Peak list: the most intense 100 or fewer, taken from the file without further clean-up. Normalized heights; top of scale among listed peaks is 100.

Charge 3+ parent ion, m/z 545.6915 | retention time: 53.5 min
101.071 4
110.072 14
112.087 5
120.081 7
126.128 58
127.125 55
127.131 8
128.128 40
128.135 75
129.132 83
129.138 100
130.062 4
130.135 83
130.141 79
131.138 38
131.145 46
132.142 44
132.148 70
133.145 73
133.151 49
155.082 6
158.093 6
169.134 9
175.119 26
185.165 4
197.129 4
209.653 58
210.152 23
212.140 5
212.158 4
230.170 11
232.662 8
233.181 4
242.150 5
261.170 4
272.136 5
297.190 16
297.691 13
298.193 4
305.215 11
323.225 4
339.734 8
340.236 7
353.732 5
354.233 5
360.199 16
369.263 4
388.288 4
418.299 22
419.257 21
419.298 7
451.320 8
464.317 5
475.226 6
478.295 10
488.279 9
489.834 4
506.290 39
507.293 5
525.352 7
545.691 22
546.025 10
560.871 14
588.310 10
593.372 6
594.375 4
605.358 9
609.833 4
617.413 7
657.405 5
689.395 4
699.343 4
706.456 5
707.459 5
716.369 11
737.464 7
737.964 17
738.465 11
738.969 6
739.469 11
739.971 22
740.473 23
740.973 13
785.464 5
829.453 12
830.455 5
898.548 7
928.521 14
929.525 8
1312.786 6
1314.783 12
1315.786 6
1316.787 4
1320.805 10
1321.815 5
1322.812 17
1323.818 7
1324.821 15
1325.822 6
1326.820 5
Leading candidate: [TMTpro]-K[TMTpro]LQAALINR
Match confidence: 90%
Chemical formula: C61[13C]14H133N17[15N]4O18
Matched intensity: 60%
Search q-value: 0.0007
Protein: Golgin subfamily B member 1 (GOLGB1, Q14789)
Organism: Homo sapiens
Marked peaks:
101.071 → Q immonium
112.087 → R-NH3 immonium
126.128 → tag reporter
127.125 → tag reporter
127.131 → tag reporter
128.128 → tag reporter
128.135 → tag reporter
129.132 → tag reporter
129.138 → tag reporter
130.135 → tag reporter
130.141 → tag reporter
131.138 → tag reporter
131.145 → tag reporter
132.142 → tag reporter
132.148 → tag reporter
133.145 → tag reporter
133.151 → tag reporter
158.093 → y1-NH3
175.119 → y1
272.136 → y2-NH3
305.215 → intact tag
369.263 → b1++
489.834 → b3++
525.352 → b4++
545.691 → precursor+++
546.025 → precursor+++ 13C
560.871 → b5++
617.413 → b6++
657.405 → y6
785.464 → y7
898.548 → y8

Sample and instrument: Recorded for this sample: organism: Homo sapiens; influenza A virus; strain: A549; material: cells; fraction: F14. Digestion enzyme: trypsin. Fragmented using HCD.